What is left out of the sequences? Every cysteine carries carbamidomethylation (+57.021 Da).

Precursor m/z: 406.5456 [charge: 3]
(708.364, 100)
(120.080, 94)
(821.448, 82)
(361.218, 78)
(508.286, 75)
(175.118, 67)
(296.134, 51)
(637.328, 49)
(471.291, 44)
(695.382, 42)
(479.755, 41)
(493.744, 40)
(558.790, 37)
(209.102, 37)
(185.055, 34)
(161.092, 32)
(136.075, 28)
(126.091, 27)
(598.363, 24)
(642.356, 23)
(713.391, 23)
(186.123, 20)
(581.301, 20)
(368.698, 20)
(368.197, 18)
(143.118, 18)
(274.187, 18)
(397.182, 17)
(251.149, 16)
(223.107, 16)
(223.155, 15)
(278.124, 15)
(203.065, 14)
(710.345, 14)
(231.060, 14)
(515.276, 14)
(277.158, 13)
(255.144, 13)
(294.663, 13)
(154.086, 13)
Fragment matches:
ion	m/z
imm(F)	120.08
a2	161.09
y1	175.12
AH internal	209.10
HL-CO internal	223.16
HL internal	251.15
y2	274.19
SAH-H2O internal	278.12
SAH internal	296.13
y3	361.22
b4	397.18
y8^2	479.76
y4	508.29
y9^2	515.28
y10^2	558.79
b6	581.30
y5	637.33
y6	708.36
b7	710.35
y7	821.45
Ranked matches:
  TSAHLAEFSVR: very high, 99%
Modified residues: none | Chemical formula: C53H84N16O17 | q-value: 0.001 | Protein: Nitrogen regulatory protein P-II (NVIE_013340, A0A060HPU0) | Protein positions: 50-60 | Protein's organism: Nitrososphaera viennensis | Measured neutral mass: 1216.615 Da | Cleavage: one end was not made by the enzyme

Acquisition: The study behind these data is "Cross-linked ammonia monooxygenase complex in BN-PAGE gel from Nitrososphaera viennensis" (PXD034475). Taxonomy: Nitrososphaera viennensis EN76. The sample: strain: EN76; material: membrane protein complex (ammonia monooxygenase band); treatment: DSSO cross-linking; medium: freshwater medium with ammonium chloride and pyruvate, continuous culture; extract: DDM membrane extract, BN-PAGE band 7. enzyme=trypsin. The peptide ions were fragmented by HCD; the mass spectrometer was Q Exactive HF.